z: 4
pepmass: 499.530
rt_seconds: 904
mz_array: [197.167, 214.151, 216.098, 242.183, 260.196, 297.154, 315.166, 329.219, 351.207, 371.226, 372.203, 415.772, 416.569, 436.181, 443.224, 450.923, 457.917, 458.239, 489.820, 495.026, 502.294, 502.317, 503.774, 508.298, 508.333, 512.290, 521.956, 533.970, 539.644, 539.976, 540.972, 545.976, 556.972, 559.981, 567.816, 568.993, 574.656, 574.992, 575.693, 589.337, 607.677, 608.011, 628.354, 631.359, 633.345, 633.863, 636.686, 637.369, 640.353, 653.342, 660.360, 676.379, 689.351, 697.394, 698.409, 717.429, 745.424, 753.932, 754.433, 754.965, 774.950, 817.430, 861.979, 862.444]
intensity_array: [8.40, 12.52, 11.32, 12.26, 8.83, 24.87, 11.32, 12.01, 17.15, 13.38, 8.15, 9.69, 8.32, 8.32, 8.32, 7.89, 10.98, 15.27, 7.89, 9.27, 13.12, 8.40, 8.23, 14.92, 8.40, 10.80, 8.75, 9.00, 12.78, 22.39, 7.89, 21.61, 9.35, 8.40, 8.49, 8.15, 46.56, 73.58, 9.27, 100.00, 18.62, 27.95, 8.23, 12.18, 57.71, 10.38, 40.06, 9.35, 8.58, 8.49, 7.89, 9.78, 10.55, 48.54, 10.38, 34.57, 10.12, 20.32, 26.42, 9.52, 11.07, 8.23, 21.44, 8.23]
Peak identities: y2 +LK (260.196); y5 +GGQ (502.294); y6 +S (589.337); y7 +K (717.429); y10(2+) +GQL (508.298); y12(2+) +SY (633.345); y13(2+) +K (697.394); y14(2+) +I (753.932); y16(3+) +SQ (574.656); y17(3+) +V (607.677); y18(3+) +S (636.686); b8 (817.430); y3-NH3 (371.226); y14-NH3(2+) (745.424); prec-H2O(4+) (495.026); SQ internal (216.098); VSQ-H2O internal (297.154); VSQ internal (315.166); IKS internal (329.219); SYGQ internal (436.181); y16(3+) isotope (574.992); y17(3+) isotope (608.011); y14(2+) isotope (754.433)
ID: SSVSQIKSYGQLKSGGQLK
Conf.: secure
Monoisotopic mass: 1994.0797 Da | Share of listed intensity explained: 60% | Bond coverage: 12 of 18 | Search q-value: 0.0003 | Observed mass: 1994.091 Da

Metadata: Sample origin: Mus musculus. Experimental condition: material: muscle; extract: endogenous peptide extract. The samples were not digested with a protease. The peptides were measured on timsTOF HT.